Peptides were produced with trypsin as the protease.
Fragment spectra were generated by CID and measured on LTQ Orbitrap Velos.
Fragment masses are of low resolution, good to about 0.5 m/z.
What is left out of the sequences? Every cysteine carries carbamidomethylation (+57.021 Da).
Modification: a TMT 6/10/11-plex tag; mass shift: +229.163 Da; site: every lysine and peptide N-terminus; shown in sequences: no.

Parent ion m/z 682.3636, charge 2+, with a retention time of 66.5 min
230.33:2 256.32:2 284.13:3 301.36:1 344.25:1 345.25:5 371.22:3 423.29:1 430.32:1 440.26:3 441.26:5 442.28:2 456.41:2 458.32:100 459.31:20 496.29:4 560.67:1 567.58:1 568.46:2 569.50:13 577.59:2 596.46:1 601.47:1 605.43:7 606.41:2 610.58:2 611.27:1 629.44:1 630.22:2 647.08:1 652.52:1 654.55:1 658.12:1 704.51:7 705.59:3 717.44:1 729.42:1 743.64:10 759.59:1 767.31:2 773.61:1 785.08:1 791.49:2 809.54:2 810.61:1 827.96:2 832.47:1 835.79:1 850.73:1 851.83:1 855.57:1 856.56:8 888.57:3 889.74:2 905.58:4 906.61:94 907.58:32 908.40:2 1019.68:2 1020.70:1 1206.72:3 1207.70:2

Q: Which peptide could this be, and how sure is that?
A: DLFVSDPWR (98%)

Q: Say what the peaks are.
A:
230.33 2 unknown
256.32 2 unknown
284.13 3 unknown
301.36 1 unknown
344.25 1 unknown
345.25 5 b1
371.22 3 y6-H2O²⁺
423.29 1 unknown
430.32 1 unknown
440.26 3 unknown
441.26 5 y3-NH3
442.28 2 y3-NH3 iso1
456.41 2 unknown
458.32 100 y3 or b2
459.31 20 unknown
496.29 4 unknown
560.67 1 unknown
567.58 1 unknown
568.46 2 unknown
569.50 13 unknown
577.59 2 unknown
596.46 1 unknown
601.47 1 unknown
605.43 7 b3
606.41 2 b3 iso1
610.58 2 unknown
611.27 1 unknown
629.44 1 unknown
630.22 2 unknown
647.08 1 unknown
652.52 1 unknown
654.55 1 unknown
658.12 1 unknown
704.51 7 b4
705.59 3 b4 iso1
717.44 1 unknown
729.42 1 unknown
743.64 10 unknown
759.59 1 unknown
767.31 2 unknown
773.61 1 unknown
785.08 1 unknown
791.49 2 unknown
809.54 2 unknown
810.61 1 unknown
827.96 2 unknown
832.47 1 unknown
835.79 1 unknown
850.73 1 unknown
851.83 1 unknown
855.57 1 unknown
856.56 8 unknown
888.57 3 unknown
889.74 2 unknown
905.58 4 unknown
906.61 94 y7
907.58 32 y7 iso1
908.40 2 unknown
1019.68 2 y8
1020.70 1 y8 iso1
1206.72 3 unknown
1207.70 2 unknown

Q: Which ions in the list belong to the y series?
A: y7 and y8.

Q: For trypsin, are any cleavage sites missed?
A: No missed cleavages.

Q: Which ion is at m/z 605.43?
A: Peak at m/z 605.43, assigned b3: the first 3 residues (DLF), charge 1+.